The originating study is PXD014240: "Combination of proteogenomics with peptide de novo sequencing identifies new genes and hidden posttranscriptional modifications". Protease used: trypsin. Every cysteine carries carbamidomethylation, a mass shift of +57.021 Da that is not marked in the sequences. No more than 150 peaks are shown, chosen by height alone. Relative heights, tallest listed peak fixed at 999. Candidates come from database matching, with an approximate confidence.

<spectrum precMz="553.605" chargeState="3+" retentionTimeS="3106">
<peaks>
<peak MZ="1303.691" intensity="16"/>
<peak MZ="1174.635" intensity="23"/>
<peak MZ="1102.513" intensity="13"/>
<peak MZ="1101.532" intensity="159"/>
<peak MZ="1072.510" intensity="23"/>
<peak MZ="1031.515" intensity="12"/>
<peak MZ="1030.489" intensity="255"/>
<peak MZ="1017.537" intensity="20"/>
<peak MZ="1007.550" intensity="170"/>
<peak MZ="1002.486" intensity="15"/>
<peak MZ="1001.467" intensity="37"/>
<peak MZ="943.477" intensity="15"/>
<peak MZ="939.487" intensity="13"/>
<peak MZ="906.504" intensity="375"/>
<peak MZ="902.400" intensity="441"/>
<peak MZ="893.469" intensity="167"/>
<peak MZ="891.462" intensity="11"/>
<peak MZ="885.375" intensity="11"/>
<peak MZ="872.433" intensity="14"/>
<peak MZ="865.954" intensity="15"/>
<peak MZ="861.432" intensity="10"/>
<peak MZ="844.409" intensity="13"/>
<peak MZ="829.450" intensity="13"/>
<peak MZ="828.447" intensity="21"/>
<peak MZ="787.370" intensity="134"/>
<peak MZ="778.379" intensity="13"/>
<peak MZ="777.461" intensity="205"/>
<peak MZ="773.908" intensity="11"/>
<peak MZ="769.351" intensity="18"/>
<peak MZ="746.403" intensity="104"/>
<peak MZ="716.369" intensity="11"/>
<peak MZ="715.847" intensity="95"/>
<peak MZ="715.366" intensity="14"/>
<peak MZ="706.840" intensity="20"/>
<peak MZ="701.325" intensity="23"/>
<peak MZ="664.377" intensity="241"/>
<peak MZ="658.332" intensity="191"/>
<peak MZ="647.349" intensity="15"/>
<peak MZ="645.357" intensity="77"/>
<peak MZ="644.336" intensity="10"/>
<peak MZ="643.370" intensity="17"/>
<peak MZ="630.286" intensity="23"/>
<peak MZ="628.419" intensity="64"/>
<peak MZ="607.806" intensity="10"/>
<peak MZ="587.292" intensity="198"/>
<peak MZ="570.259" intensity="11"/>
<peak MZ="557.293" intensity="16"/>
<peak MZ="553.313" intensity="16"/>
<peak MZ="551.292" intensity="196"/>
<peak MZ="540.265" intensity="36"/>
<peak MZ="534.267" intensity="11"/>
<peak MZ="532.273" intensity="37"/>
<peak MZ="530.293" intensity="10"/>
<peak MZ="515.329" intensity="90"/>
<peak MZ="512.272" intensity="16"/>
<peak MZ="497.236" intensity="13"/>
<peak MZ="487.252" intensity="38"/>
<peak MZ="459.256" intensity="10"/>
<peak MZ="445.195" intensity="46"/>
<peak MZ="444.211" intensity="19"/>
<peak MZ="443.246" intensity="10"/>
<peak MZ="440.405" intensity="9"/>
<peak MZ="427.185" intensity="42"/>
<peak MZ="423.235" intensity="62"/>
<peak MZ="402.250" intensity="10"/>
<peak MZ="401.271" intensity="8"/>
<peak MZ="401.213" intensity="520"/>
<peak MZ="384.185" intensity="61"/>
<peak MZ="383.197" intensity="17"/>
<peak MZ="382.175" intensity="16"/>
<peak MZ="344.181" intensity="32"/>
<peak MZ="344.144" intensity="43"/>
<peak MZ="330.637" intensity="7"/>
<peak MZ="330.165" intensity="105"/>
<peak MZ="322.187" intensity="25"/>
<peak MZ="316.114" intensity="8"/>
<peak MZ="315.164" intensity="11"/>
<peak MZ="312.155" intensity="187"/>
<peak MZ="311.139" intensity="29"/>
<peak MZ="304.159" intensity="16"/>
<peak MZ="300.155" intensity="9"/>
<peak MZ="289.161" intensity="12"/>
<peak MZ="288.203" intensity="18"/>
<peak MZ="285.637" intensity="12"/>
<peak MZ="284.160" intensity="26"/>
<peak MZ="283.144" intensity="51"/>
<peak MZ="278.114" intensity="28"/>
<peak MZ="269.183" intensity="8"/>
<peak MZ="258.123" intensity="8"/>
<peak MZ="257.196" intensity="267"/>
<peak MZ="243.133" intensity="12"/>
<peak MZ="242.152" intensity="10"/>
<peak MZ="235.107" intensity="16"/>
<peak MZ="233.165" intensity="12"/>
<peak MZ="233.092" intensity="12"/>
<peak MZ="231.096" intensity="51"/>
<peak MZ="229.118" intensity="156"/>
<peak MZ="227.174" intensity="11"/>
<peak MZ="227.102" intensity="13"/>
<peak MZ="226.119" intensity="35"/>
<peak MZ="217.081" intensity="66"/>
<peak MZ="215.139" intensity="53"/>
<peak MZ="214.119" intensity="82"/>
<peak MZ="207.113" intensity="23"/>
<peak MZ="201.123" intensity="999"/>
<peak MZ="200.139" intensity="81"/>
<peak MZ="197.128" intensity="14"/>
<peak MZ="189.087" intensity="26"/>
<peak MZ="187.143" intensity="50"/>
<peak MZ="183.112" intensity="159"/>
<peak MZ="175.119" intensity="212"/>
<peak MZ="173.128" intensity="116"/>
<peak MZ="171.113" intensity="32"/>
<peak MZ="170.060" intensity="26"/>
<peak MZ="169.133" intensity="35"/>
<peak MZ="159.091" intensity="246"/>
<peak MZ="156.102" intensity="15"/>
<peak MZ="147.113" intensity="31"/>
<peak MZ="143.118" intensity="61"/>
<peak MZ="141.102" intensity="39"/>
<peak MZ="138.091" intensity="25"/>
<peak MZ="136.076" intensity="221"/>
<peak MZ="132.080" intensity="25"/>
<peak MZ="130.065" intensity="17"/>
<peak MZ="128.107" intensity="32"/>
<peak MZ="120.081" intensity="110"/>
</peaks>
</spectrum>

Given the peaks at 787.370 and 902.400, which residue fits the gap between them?
The residue mass of aspartate (D) is 115.027, which matches the gap of 115.030.

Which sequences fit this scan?
DLDTLAKDEAWPER - almost certain, 99%

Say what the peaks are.
m/z 175.119: y1
m/z 304.159: y2
m/z 401.213: y3
m/z 587.292: y4
m/z 658.332: y5
m/z 787.370: y6
m/z 902.400: y7
m/z 1030.489: y8
m/z 1101.532: y9
m/z 607.806: y10^2+
m/z 715.847: y12^2+
m/z 229.118: b2
m/z 344.144: b3
m/z 445.195: b4
m/z 872.433: b8
m/z 1001.467: b9
m/z 1072.510: b10
m/z 384.185: y3-17
m/z 570.259: y4-17
m/z 285.637: y4-17^2+
m/z 769.351: y6-18
m/z 885.375: y7-17
m/z 706.840: y12-18^2+
m/z 427.185: b4-18
m/z 540.265: b5-18
m/z 201.123: a2
m/z 187.143: TL-28 internal
m/z 189.087: DT-28 internal
m/z 197.128: TL-18 internal
m/z 200.139: AK internal
m/z 215.139: TL internal
m/z 217.081: DT internal
m/z 227.102: PE internal
m/z 258.123: AW internal
m/z 315.164: AKD internal
m/z 316.114: DEA internal
m/z 444.211: AKDE internal
m/z 159.091: immonium W
Likely also present: VTELLQTFR, 2+, precursor 553.81. Ions: y2 322.187, b3 330.165, y3 423.235, b4 443.246, y4 551.292, y5 664.377, y6 777.461, y7 906.504, y8 1007.550